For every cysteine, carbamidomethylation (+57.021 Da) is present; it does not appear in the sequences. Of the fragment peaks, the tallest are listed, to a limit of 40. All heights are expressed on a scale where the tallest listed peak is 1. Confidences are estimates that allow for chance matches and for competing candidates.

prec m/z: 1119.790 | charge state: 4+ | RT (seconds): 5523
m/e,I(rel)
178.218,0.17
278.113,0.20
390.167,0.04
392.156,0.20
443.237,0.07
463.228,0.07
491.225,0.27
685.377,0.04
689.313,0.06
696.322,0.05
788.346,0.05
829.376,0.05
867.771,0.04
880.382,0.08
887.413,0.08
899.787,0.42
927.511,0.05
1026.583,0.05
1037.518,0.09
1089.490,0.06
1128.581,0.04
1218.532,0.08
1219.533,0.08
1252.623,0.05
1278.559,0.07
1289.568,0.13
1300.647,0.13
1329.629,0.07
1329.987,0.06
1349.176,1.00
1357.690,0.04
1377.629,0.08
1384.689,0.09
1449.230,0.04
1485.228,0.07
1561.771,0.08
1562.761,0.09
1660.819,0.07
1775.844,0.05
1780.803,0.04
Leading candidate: NYNVPYEPDSVVMAEAPPGVETDLIDVGFTDDVK(gg)K(gg)GGPGR - very weak, 35% or another sequence or form - moderate, 65%
Neutral mass: 4475.131 Da
Interpreted peaks: 443.237 = y5; 685.377 = y6 +K(gg); 927.511 = y7 +K(gg); 1026.583 = y8 +V; 1357.690 = y11 +TDD; 1561.771 = y13 +GF; 1660.819 = y14 +V; 1775.844 = y15 +D; 1300.647 = y23^2; 1349.176 = y24^2 +P; 899.787 = y24^3; 1384.689 = y25^2 +A; 1449.230 = y26^2 +E; 278.113 = b2 +NY; 392.156 = b3 +N; 491.225 = b4 +V; 880.382 = b7 +PYE; 1278.559 = b11; 1377.629 = b12 +V; 463.228 = a4; 390.167 = PYE internal; 1562.761 = y13 M+1

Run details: Sample species: Homo sapiens. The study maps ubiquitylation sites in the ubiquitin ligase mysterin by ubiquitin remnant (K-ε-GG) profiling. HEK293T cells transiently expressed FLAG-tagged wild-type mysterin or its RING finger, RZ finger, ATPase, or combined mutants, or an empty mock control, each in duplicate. Sample details: strain: HEK293T; material: cells; genotype: mysterin RZ finger mutant (H4509A) overexpression; extract: K-ε-GG ubiquitin remnant peptide enrichment. Digestion of the proteins employed trypsin. Instrument and fragmentation method: Orbitrap Fusion Lumos, HCD.